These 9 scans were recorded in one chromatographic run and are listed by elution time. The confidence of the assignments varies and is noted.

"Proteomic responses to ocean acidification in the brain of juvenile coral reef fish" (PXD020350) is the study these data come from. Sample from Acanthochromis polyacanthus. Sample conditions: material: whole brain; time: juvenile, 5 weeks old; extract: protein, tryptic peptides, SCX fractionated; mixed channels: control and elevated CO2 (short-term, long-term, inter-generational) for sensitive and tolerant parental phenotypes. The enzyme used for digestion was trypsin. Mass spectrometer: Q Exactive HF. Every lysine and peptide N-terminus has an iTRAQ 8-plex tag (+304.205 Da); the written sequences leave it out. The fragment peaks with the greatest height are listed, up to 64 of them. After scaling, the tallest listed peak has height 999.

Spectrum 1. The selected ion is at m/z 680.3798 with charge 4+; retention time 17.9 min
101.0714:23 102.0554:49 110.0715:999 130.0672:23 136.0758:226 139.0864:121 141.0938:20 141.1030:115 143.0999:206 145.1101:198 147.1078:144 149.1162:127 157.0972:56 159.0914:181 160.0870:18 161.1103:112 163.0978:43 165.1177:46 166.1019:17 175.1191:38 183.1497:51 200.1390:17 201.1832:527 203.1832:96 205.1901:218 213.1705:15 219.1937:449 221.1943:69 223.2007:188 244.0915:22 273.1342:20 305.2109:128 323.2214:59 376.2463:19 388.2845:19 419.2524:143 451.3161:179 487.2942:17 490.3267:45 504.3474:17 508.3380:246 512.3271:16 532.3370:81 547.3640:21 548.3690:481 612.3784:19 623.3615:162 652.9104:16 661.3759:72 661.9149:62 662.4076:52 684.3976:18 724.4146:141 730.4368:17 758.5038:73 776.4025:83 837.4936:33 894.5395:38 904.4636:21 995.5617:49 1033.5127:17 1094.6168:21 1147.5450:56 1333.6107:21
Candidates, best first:
#1 NIEDQENWHGKPIPK picked at isotope +1 (90%)
#2 NIEDQEN(+0.98)WHGKPIPK (10%)
The 1 Da shift has two readings: isotope or deamidation.
Theoretical neutral mass: 2716.5065 Da; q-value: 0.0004; Source protein: Transketolase (A0A3Q1FBG6); Residues whose order the peaks leave open: H9-K11, P12-I13
Ions assigned (best match):
110.07	H immonium
548.37	y2
159.09	W immonium
451.32	y1
419.25	b1
305.21	cleaved tag
776.40	b4
532.34	b2
758.50	y4
661.38	b3
1147.55	b7
102.06	E immonium
101.07	Q immonium
904.46	b5
1333.61	b8
1033.51	b6
504.35	a2

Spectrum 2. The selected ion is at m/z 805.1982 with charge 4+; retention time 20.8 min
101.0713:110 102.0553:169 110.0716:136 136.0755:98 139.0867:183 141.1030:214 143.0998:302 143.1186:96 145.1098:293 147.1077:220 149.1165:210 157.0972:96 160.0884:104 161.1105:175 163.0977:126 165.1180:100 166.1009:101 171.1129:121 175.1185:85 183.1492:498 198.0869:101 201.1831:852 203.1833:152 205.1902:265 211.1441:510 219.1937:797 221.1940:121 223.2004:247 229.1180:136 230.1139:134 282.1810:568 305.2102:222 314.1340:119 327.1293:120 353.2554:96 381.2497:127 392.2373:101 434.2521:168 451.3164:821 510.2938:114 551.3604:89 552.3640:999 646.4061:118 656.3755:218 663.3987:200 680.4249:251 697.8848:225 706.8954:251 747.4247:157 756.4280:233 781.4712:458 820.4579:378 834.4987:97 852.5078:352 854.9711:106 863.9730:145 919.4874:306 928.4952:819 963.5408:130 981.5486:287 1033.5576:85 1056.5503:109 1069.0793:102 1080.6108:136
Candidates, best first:
#1 SSKEEAATVQSEPLAVEATQTK picked at isotope +1 (99%)
Theoretical neutral mass: 3215.7653 Da; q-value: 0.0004; Source protein: Apoptosis-inducing factor 1, mitochondrial (A0A3Q1GW62); Residues whose order the peaks leave open: S1-A7, P13-L14
Ions assigned:
552.36	y2
451.32	y1
928.50	b12(2+)
282.18	int(PLA)
211.14	int(PL)
183.15	int(PL-CO)
781.47	y4
820.46	b10(2+)
852.51	y5
919.49	b12-H2O(2+)
981.55	y6
680.42	y3
706.90	b8(2+)
756.43	b9(2+)
697.88	b8-H2O(2+)
305.21	cleaved tag
656.38	b7(2+)
663.40	y3-NH3
102.06	E immonium
747.42	b9-H2O(2+)
863.97	b11(2+)
229.12	int(VE)
1080.61	y7
230.11	int(TQ)
963.54	y6-H2O
381.25	int(PLAV)
171.11	int(AV)
314.13	int(SEP)
510.29	int(PLAVE)
101.07	Q immonium
854.97	b11-H2O(2+)
1069.08	b15(2+)
834.50	y5-H2O
143.12	int(AV-CO)
1033.56	b14(2+)

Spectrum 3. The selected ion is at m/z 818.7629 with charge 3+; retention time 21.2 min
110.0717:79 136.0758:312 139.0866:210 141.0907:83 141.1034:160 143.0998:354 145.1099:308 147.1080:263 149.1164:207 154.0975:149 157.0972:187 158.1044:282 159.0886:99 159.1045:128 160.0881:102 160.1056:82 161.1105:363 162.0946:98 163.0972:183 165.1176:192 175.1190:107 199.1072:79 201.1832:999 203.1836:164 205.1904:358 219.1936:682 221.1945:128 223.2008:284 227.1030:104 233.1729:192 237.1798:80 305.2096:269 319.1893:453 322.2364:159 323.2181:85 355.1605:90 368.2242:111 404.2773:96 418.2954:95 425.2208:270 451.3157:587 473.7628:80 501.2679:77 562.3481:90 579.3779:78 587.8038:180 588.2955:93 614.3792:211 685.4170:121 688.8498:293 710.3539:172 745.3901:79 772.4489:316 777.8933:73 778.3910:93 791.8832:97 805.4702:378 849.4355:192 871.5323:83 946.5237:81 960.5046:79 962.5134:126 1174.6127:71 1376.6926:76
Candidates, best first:
#1 SGREDIPDTSGYVSAYK picked at isotope +1 (99%)
Theoretical neutral mass: 2452.2695 Da; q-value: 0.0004; Source protein: Tubulin polymerization-promoting protein family member 2 (A0A3Q1F4A0); Residues whose order the peaks leave open: S1-D5, P7-D8, T9-G11
Ions assigned:
451.32	y1
772.45	y4
136.08	Y immonium
688.85	y10-H2O(2+)
425.22	b5(2+)
305.21	cleaved tag
614.38	y2
849.44	b5
587.80	b8(2+)
710.35	b11(2+)
962.51	b6
685.42	y3
791.88	b12(2+)
1376.69	y10-H2O

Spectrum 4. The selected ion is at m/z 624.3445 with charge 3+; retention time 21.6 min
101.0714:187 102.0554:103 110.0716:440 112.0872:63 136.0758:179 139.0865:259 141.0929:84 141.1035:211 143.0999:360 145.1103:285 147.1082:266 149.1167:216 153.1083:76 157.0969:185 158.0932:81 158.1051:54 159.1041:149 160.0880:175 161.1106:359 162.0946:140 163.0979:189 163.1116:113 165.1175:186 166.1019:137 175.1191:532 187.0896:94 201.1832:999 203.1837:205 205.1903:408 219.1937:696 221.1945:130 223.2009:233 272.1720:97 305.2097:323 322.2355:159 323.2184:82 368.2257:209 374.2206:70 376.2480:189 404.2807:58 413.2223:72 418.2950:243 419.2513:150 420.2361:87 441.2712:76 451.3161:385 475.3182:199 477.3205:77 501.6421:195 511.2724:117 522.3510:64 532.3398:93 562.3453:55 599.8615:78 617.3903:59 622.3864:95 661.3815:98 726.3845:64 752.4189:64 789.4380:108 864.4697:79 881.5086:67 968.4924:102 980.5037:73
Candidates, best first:
#1 NLEQISEQIHAQR picked at isotope +1 (99%)
Theoretical neutral mass: 1869.0011 Da; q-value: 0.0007; Residues whose order the peaks leave open: S6-E7, Q8-I9, A11-Q12
Ions assigned:
175.12	y1
110.07	H immonium
101.07	Q immonium
419.25	b1
511.27	y4
789.44	b4
102.06	E immonium
968.49	y8
661.38	b3
532.34	b2
158.09	y1-NH3
374.22	y3
726.38	y12(2+)
752.42	y6
112.09	R-NH3 immonium

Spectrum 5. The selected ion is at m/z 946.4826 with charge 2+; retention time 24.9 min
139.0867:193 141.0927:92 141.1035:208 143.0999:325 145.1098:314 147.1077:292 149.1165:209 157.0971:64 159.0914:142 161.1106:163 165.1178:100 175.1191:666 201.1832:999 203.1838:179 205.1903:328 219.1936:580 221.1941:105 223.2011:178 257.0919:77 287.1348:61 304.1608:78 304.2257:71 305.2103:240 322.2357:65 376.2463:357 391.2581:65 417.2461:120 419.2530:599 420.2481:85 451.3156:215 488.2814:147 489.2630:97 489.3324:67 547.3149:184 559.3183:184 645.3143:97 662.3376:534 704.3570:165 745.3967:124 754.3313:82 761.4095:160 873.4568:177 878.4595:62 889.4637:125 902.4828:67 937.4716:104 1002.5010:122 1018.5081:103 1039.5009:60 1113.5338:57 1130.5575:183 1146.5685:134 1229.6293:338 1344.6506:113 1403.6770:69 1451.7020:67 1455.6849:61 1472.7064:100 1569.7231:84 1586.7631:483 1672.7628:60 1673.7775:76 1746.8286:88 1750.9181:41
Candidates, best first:
#1 NQDVQEQWAALER picked at isotope +1 (99%)
Theoretical neutral mass: 1889.9538 Da; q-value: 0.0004; Source protein: Spectrin beta chain (A0A3Q1EEU2); Residues whose order the peaks leave open: none
Ions assigned:
175.12	y1
419.25	b1
662.34	b3
1229.63	y10
305.21	cleaved tag
547.31	b2
559.32	y5
1130.56	y9
873.46	y7
761.41	b4
488.28	y4
159.09	W immonium
1146.57	b7
889.46	b5
745.40	y6
1002.50	y8
417.25	y3
1344.65	y11
937.47	parent-NH3(2+)
1018.51	b6
1472.71	y12
645.31	b3-NH3
304.16	y2
1403.68	b9
391.26	a1
1455.68	y12-NH3
287.13	y2-NH3
1113.53	y9-NH3

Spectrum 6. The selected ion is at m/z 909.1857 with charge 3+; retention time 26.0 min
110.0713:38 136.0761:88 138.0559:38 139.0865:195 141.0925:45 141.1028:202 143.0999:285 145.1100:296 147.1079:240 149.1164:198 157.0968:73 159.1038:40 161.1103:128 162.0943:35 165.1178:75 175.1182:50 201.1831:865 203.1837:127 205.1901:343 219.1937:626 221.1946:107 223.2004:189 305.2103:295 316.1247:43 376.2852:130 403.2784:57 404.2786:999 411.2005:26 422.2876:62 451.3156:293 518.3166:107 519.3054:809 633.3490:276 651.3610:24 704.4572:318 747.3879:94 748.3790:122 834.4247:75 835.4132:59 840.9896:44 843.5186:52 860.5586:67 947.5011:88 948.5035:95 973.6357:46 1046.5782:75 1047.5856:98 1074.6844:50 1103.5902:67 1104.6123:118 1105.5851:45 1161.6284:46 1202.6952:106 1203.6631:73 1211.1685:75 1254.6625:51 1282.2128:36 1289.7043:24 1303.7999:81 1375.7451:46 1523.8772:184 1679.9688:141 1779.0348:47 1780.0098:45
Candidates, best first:
#1 VN(+0.98)NNSLVGVGYTQTLRPGVK (50%)
#2 VNN(+0.98)NSLVGVGYTQTLRPGVK (45%)
The site of the modification is ambiguous.
Source protein: Non-selective voltage-gated ion channel VDAC2 (A0A3Q1EJC2)
Ions assigned (best match):
404.28	b1
519.31	b2
704.46	y4
305.21	cleaved tag
451.32	y1
633.35	b3
1523.88	y11
1679.97	y13
376.29	a1
1047.59	b7 M+1
948.50	b6 M+1
747.39	b4
136.08	Y immonium
947.50	b6
1303.80	y9
834.42	b5
1046.58	b7
157.10	int(VG)
860.56	y5
1103.59	b8
843.52	y5-NH3
1074.68	y7
1779.03	y14
1161.63	y19(2+)
973.64	y6
316.12	int(NNS)

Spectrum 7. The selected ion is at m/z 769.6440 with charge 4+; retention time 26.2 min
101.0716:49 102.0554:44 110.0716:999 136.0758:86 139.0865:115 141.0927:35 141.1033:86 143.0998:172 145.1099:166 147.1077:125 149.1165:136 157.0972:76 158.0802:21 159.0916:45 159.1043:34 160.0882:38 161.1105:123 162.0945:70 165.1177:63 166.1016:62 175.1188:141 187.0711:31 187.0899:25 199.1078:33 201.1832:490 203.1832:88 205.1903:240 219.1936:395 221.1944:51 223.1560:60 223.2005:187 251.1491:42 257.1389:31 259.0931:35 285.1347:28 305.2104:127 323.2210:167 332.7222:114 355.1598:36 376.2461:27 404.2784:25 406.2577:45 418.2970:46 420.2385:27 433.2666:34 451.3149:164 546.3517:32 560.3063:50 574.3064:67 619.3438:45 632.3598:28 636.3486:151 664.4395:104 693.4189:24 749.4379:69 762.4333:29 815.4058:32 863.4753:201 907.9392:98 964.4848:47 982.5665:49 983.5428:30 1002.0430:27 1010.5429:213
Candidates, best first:
#1 TTEINFHIGEEFDEETVDGRK picked at isotope +1 (99%)
Theoretical neutral mass: 3073.5454 Da; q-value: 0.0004; Residues whose order the peaks leave open: T2-E3, G9-D13, E14-D18, G19-R20
Ions assigned:
110.07	H immonium
1010.54	b6
863.48	b5
451.31	y1
636.35	b3
305.21	cleaved tag
332.72	y3(2+)
664.44	y3
907.94	y13(2+)
749.44	b4
574.31	b7(2+)
964.48	y14(2+)
619.34	y8(2+)
406.26	b1
102.06	E immonium
762.43	y4-NH3

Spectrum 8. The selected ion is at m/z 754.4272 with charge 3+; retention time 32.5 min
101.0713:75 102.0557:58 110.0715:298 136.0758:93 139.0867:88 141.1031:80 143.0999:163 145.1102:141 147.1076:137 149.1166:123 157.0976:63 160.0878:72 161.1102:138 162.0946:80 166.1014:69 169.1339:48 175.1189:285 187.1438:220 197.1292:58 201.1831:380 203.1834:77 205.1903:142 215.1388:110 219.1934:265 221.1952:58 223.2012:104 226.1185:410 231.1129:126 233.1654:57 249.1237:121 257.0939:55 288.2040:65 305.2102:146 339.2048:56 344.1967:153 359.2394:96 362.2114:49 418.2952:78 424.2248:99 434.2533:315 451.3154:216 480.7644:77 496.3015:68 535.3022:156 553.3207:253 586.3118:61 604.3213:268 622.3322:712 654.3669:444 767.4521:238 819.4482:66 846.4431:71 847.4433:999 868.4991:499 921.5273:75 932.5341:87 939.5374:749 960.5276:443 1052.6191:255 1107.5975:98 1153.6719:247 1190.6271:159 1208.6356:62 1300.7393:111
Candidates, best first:
#1 ETSPQLFTIATLTGHAIR picked at isotope +1 (99%)
Theoretical neutral mass: 2259.2530 Da; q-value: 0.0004; Source protein: Zgc:152830 (A0A3Q1FQX3); Residues whose order the peaks leave open: P4-Q5
Ions assigned:
847.44	b5
939.54	y9
622.33	b3
868.50	y8
654.37	y6
960.53	b6
226.12	int(PQ)
434.25	b1
110.07	H immonium
175.12	y1
604.32	b3-H2O
1052.62	y10
553.32	y5
1153.67	y11
767.45	y7
187.14	int(TI-CO)
1190.63	b8-H2O
535.30	b2
305.21	cleaved tag
231.11	int(FT-H2O)
249.12	int(FT)
1300.74	y12
215.14	int(TI)
1107.60	b7
359.24	y3
932.53	a6
921.53	y9-H2O
101.07	Q immonium
496.30	y4
819.45	a5
288.20	y2
1208.64	b8
197.13	int(TI-H2O)
102.06	E immonium
339.20	int(PQL)

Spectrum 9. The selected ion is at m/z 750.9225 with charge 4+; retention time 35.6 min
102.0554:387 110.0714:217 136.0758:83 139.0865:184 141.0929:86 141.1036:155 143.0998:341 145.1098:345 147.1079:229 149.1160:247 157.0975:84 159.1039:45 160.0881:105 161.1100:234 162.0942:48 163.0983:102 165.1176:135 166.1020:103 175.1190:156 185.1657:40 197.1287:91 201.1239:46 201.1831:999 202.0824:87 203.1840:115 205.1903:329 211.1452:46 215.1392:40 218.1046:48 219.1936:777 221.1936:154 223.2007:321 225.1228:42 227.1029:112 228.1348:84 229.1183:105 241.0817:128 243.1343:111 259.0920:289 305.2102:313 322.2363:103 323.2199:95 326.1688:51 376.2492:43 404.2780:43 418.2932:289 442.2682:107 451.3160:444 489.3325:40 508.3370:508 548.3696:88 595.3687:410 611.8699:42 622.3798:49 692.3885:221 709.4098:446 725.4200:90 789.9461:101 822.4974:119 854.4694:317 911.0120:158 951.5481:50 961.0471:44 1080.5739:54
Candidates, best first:
#1 LAEKGDGGLEELVEELNSGK picked at isotope +1 (99%)
Theoretical neutral mass: 2998.6591 Da; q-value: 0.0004; Residues whose order the peaks leave open: E3-D6, G7-L9
Ions assigned:
508.34	y2
709.41	y4
451.32	y1
595.37	y3
102.06	E immonium
854.47	b11(2+)
305.21	cleaved tag
418.29	b1
692.39	y4-NH3
911.01	b12(2+)
822.50	y5
789.95	b10(2+)
725.42	b9(2+)
228.13	int(GGL)
1080.57	y7
951.55	y6
611.87	b6(2+)
489.33	b2